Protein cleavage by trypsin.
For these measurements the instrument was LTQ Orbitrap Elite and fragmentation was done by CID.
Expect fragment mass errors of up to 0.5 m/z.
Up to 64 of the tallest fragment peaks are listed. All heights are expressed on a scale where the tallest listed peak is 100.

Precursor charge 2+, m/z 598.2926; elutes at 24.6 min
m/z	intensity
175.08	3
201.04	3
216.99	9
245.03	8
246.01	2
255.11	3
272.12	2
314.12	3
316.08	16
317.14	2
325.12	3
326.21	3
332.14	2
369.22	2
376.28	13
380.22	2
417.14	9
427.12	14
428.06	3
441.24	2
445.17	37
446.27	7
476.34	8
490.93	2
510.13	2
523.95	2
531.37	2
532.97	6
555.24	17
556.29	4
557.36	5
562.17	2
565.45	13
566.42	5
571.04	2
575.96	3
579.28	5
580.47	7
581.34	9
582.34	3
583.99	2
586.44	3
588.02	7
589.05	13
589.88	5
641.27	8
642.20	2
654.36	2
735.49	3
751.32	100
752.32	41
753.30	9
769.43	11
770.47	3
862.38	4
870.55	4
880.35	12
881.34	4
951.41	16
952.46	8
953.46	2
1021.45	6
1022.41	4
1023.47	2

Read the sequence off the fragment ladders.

The precursor has m/z 598.2926 and charge 2+, which gives a neutral mass of 1194.571 Da.

Here is the y series, read from the C-terminus and starting from water plus a proton (19.018):
y1 175.08: +156.06 = R
y 555.24: +380.16 = an unassigned stretch
y 751.32: +196.08 = maybe P + V; order not shown
y 880.35: +129.03 = E
y 951.41: +71.06 = A
From the last y ion up to MH+: 244.17 = maybe D + E, or F + P, or L/I + M, or M(+15.99) + P; order not shown

The b-ion series, read from the N-terminus, with a start of 1.007 (one proton):
b2 245.03: +244.02 = maybe D + E, or F + P, or L/I + M, or M(+15.99) + P; order not shown
b3 316.08: +71.05 = A
b4 445.17: +129.09 = E
b6 641.27: +196.10 = maybe P + V; order not shown
b7 769.43: +128.16 = K/Q
b8 870.55: +101.12 = T
b 1021.45: +150.90 = an unassigned stretch
From: last b ion; to: whole peptide (MH+ - H2O); difference: 156.12 = R

Together the steps give <gap 244.02>AE<gap 196.10>(K/Q)T<gap 150.90>R, with each open stretch written as its mass.

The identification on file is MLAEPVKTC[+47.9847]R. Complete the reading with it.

ML weighs 244.125, for the gap of 244.02.
PV weighs 196.121, for the gap of 196.10.
C[+47.9847] weighs 150.994, for the gap of 150.90.
Calculated mass 1194.574 Da; observed 1194.571 Da.

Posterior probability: 0.90
Ion assignments: 175.08 (y1+) | 216.99 (a2+) | 245.03 (b2+) | 316.08 (b3+) | 376.28 (y6++) | 417.14 (a4+) | 427.12 (y3+ or b4-H2O+) | 445.17 (b4+) | 446.27 (b4+ M+1) | 476.34 (y8++) | 555.24 (y4+) | 556.29 (y4+ M+1) | 589.05 (precursor-H2O++) | 641.27 (b6+) | 642.20 (b6+ M+1) | 751.32 (y6+) | 752.32 (y6+ M+1) | 769.43 (b7+) | 770.47 (b7+ M+1) | 862.38 (y7-H2O+) | 870.55 (b8+) | 880.35 (y7+) | 881.34 (y7+ M+1) | 951.41 (y8+) | 952.46 (y8+ M+1) | 1021.45 (b9+) | 1022.41 (b9+ M+1)